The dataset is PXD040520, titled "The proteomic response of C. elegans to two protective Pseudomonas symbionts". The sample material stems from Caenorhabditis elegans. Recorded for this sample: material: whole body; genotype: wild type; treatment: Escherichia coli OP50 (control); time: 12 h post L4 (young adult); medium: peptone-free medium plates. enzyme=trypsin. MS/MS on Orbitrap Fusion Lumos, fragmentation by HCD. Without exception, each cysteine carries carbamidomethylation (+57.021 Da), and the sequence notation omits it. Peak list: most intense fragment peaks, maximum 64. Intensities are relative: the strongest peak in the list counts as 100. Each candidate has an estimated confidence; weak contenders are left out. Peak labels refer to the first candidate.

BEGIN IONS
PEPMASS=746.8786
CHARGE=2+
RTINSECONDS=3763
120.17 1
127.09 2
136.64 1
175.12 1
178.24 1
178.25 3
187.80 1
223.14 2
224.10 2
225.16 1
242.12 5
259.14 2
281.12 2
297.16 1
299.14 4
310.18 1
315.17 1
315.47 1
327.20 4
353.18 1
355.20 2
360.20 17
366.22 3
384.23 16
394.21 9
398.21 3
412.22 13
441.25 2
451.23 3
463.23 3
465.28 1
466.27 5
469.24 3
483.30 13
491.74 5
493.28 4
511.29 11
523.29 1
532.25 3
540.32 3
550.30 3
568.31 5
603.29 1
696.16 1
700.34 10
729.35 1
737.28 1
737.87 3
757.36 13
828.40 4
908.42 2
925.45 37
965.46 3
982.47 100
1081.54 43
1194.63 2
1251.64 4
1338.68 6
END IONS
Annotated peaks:
m/z 175.12: y1
m/z 360.20: y3
m/z 532.25: y5
m/z 603.29: y6
m/z 700.34: y7
m/z 757.36: y8
m/z 828.40: y9
m/z 925.45: y10
m/z 463.23: y10(2+)
m/z 982.47: y11
m/z 491.74: y11(2+)
m/z 1081.54: y12
m/z 1194.63: y13
m/z 1251.64: y14
m/z 1338.68: y15
m/z 242.12: b3
m/z 299.14: b4
m/z 412.22: b5
m/z 511.29: b6
m/z 568.31: b7
m/z 908.42: y10-17
m/z 224.10: b3-18
m/z 281.12: b4-18
m/z 394.21: b5-18
m/z 493.28: b6-18
m/z 550.30: b7-18
m/z 127.09: a2
m/z 384.23: a5
m/z 483.30: a6
m/z 540.32: a7
m/z 297.16: int(AGPA)
m/z 327.20: int(GLVG)
m/z 355.20: int(PSGL)
m/z 451.23: int(PAGPAG)
Interpretation: GPSGLVGPAGPAGDQGR, probability 0.99
Mods: none; Molecular formula: C62H101N21O22; Precursor mass error: -0.2 ppm; Share of listed intensity explained: 88%; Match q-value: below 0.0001; Protein: Cuticle collagen 8 (col-8, P18833); Protein positions: 147-163